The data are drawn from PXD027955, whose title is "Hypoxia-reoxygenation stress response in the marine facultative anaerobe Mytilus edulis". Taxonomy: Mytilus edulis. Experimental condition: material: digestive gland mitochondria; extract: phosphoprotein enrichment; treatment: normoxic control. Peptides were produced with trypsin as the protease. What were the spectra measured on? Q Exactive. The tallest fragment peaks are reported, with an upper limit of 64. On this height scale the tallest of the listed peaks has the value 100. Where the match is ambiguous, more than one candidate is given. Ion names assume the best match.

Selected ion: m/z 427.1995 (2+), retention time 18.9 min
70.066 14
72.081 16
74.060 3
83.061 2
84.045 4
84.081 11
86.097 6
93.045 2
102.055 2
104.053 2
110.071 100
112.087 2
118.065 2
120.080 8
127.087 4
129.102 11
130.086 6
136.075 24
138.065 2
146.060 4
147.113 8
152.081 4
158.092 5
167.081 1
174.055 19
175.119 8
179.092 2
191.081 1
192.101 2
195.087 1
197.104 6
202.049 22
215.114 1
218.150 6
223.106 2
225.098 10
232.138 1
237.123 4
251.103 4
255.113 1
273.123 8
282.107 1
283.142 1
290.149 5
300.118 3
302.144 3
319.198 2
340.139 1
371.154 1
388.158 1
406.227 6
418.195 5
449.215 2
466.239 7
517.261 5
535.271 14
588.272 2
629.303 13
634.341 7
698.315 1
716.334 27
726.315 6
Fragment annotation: imm(H) at 110.071 | imm(R-NH3) at 112.087 | imm(F) at 120.080 | imm(Y) at 136.075 | y1-NH3 at 158.092 | y1 at 175.119 | a2 at 197.104 | y2-NH3 at 215.114 | internal SY-CO at 223.106 | b2 at 225.098 | y2 at 232.138 | internal SY at 251.103 | y3-NH3 at 302.144 | b6^2 at 340.139 | b3 at 388.158 | precursor-H2O^2 at 418.195 | y4-NH3 at 449.215 | y4 at 466.239 | y5 at 629.303 | y6-H2O at 698.315 | y6 at 716.334
Shortlist:
  HSYFSGR, almost certain, 99%
Theoretical neutral mass: 852.3879 Da
Backbone bonds with an ion: 5 of 6
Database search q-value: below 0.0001